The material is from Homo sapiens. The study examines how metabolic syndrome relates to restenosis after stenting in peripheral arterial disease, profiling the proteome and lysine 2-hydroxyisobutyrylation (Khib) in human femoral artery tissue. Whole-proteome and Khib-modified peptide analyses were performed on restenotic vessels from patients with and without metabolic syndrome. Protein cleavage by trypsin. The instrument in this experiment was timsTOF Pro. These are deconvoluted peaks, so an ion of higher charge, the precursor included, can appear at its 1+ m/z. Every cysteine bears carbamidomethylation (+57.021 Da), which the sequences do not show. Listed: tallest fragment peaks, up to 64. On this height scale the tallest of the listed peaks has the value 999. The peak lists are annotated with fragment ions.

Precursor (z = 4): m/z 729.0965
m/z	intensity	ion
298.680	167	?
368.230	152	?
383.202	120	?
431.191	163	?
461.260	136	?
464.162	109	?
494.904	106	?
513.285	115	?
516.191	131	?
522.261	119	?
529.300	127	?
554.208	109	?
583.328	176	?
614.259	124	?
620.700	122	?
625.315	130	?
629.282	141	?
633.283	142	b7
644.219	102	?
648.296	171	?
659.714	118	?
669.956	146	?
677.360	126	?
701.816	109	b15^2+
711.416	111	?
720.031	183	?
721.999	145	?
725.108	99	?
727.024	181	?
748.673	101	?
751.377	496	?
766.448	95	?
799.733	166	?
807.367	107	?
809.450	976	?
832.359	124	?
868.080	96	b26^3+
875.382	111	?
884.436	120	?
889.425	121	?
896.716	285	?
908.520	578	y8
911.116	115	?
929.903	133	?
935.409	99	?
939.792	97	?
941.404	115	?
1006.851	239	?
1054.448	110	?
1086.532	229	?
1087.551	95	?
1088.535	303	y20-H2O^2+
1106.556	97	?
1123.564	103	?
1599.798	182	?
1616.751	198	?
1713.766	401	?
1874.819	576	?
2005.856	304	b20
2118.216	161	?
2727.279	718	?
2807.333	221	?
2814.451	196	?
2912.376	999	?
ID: AASSTSQSGLSNSSHNCSNKPSIGKNHR
Conf.: 60%
Lower-ranked matches: anything else - 40%
Measured neutral mass: 2912.357 Da